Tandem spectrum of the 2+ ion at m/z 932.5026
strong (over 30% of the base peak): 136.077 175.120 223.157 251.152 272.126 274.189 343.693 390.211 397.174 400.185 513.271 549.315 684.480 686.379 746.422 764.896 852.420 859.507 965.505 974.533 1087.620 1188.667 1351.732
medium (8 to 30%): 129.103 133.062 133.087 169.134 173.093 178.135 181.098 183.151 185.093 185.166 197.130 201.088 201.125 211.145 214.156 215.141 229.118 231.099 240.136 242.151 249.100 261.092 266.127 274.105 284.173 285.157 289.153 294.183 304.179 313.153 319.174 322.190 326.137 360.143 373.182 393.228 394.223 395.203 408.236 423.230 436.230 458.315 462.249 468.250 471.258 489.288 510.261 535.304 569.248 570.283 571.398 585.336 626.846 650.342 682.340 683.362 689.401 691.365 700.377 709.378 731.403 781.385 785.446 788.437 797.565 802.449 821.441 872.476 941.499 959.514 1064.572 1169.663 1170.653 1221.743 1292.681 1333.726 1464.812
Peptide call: [+27.9949]-DKQLYTLDLGSLVAGSR (prob. 85%); alternatively something unlisted (prob. 15%)
Theoretical neutral mass: 1862.9738 Da
Bonds covered: 12 of 16
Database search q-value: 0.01
Protein: ATP-dependent Clp protease ATP-binding subunit ClpC1 (clpC1, A0R574)
Observed mass: 1862.991 Da
Stretches of unproven order: D1-K2, S11-V13, G15-S16
Explained peaks: 272.126: b2, 1188.667: y12, 400.185: b3, 859.507: y9, 1351.732: y13, 974.533: y10, 746.422: y8, 175.120: y1, 136.077: imm Y, 1087.620: y11, 764.896: b14-NH3^2, 513.271: b4, 390.211: y4, 1464.812: y14, 242.151: int QL, 214.156: int QL-CO, 585.336: y6-NH3, 319.174: y3, 197.130: int TL-H2O, 689.401: y7, 201.125: int SL, 1170.653: y12-H2O, 215.141: int TL, 1333.726: y13-H2O, 229.118: int LD, 535.304: y11-H2O^2, 373.182: y4-NH3

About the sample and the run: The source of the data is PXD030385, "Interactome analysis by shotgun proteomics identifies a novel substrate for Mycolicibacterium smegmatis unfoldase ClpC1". The sample analysed here came from Mycolicibacterium smegmatis MC2 155. Anti-FLAG co-IP, SDS-PAGE, in-gel DTT/iodoacetamide and trypsin digestion, C18 desalting; Ultimate 3000 nano-LC, 150-min gradient, Q Exactive Orbitrap, data-dependent top10 HCD. Experimental condition: strain: MC2155; treatment: anti-FLAG co-immunoprecipitation. The enzyme used for digestion was trypsin. Tandem mass spectra were obtained on Q Exactive.